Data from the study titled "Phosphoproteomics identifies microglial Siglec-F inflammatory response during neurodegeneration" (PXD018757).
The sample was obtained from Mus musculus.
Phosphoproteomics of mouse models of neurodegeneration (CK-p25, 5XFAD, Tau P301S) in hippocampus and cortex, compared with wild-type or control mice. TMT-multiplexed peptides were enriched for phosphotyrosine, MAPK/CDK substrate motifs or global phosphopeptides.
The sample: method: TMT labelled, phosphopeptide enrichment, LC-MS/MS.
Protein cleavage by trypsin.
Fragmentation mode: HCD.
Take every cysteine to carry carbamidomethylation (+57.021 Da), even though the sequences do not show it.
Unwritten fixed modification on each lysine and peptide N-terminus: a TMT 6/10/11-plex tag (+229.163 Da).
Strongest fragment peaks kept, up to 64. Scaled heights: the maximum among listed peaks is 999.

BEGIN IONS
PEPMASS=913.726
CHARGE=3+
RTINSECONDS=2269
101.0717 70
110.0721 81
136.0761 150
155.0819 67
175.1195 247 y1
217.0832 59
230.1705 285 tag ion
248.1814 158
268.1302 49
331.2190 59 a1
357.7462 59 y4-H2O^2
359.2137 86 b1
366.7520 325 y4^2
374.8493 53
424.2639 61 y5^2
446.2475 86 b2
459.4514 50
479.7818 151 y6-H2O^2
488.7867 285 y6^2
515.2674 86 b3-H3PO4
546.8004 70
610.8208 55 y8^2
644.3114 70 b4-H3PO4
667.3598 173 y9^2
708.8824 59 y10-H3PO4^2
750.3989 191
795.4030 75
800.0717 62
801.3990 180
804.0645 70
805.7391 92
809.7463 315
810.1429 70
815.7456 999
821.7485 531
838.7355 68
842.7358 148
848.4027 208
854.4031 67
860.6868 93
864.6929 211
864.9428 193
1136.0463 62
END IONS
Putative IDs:
1. ESS[+79.9663]ES[+79.9663]TNTT[+79.9663]IEDEDTKVR - 0.25
2. ESS[+79.9663]EST[+79.9663]NTT[+79.9663]IEDEDTKVR - 0.20
3. ESS[+79.9663]ESTNT[+79.9663]T[+79.9663]IEDEDTKVR - 0.15
4. ESSES[+79.9663]T[+79.9663]NTT[+79.9663]IEDEDTKVR - 0.05
Measured neutral mass: 2738.156 Da